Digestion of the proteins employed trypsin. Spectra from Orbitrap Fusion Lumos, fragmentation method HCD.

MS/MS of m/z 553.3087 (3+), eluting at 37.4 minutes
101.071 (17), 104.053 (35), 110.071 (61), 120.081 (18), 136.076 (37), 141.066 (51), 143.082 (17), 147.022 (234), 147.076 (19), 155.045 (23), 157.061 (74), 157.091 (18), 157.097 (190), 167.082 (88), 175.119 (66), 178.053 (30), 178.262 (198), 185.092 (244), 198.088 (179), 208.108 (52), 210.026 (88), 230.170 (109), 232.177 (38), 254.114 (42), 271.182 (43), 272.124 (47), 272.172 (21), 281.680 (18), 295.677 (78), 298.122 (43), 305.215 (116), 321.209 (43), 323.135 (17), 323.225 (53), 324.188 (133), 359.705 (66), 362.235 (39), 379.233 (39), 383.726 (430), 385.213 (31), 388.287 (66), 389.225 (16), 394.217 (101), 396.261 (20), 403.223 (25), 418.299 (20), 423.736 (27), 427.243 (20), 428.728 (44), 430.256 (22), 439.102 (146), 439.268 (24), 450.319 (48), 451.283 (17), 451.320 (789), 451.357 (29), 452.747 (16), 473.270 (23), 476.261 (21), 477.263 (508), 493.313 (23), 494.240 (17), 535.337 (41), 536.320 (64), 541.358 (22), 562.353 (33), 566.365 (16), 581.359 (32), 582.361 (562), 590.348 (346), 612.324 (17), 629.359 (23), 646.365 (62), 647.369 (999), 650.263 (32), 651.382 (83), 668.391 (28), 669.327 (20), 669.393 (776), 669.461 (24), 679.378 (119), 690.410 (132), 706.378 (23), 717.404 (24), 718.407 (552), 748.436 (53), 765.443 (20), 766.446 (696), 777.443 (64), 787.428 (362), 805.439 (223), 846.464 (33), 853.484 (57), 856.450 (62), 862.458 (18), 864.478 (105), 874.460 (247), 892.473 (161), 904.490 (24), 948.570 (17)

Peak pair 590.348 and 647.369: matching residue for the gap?
Gap of 57.021 observed, consistent with residue mass 57.021 for glycine (G).

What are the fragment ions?
104.053 (imm(M)); 157.097 (internal SP-CO); 167.082 (internal SP-H2O); 185.092 (internal SP); 254.114 (internal SSP-H2O); 272.124 (internal SSP); 305.215 (cleaved tag); 362.235 (b1); 383.726 (y4++); 427.243 (y5++); 451.320 (y1); 477.263 (b2); 562.353 (a3); 582.361 (y2); 590.348 (b3); 629.359 (b4-H2O); 647.369 (b4); 651.382 (y3-H2O); 669.393 (y3); 690.410 (a5); 718.407 (b5); 748.436 (y4-H2O); 766.446 (y4); 777.443 (a6); 787.428 (b6-H2O); 805.439 (b6); 853.484 (y5); 864.478 (a7); 874.460 (b7-H2O); 892.473 (b7)

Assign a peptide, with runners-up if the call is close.
[TMTpro]-GDLGASSPSMK[TMTpro] (99%)

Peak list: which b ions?
b1, b2, b3, b4, b5, b6 and b7.

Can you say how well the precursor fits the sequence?
By calculation the m/z is 553.3073, which means an error of +2.5 ppm.